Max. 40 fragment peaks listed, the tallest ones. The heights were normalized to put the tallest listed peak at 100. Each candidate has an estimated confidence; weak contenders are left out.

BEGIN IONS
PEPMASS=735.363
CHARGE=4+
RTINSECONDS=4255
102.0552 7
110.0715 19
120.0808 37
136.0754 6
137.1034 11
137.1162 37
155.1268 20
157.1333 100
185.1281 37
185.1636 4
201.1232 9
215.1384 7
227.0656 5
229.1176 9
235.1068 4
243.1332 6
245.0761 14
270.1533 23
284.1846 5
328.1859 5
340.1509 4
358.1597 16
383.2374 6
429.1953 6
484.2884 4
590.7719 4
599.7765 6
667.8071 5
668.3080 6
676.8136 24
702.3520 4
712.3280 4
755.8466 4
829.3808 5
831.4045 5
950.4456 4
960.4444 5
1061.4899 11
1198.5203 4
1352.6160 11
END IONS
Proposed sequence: ALEDLVDFK(+8)ELFSAPGHTEESMTIDK(+8)
Confidence in the match: secure
Modified residues: a heavy SILAC label on K9 and a heavy SILAC label on K26
Calculated monoisotopic mass: 2937.4289 Da
Intensity explained: 95%
Bond coverage: 16 of 25
Protein's organism: Homo sapiens
Fragment annotation: 157.1333 -> a2+, 185.1281 -> b2+, 137.1162 -> y1-H2O+, 120.0808 -> imm F, 676.8136 -> y12++, 270.1533 -> y2+, 155.1268 -> y1+, 110.0715 -> imm H, 358.1597 -> int. LED, 245.0761 -> int. ED, 1061.4899 -> y9+, 1352.6160 -> y12+, 229.1176 -> int. DL, 201.1232 -> int. DL-CO, 102.0552 -> imm E, 215.1384 -> int. TI, 383.2374 -> y3+, 429.1953 -> b4+, 243.1332 -> int. LE, 599.7765 -> y10++, 668.3080 -> y12-NH3++, 667.8071 -> y12-H2O++, 284.1846 -> int. FK(+8), 328.1859 -> int. DLV, 829.3808 -> y15++, 960.4444 -> y8+, 831.4045 -> y7+, 227.0656 -> int. ED-H2O, 702.3520 -> y6+, 484.2884 -> y4+, 590.7719 -> y10-H2O++, 235.1068 -> int. FS, 340.1509 -> int. LED-H2O, 712.3280 -> y13++, 950.4456 -> y17++, 755.8466 -> y14++

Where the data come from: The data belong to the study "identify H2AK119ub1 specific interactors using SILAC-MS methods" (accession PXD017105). The sample was obtained from Homo sapiens. Experimental condition: strain: HEK293T; material: nuclear extract pull-down; extract: mononucleosome pull-down, in-gel digest; bait: H2AK119ub1 mononucleosome and unmodified H2A mononucleosome mixed. The digestion used trypsin. Instrument: Q Exactive; fragmentation: HCD.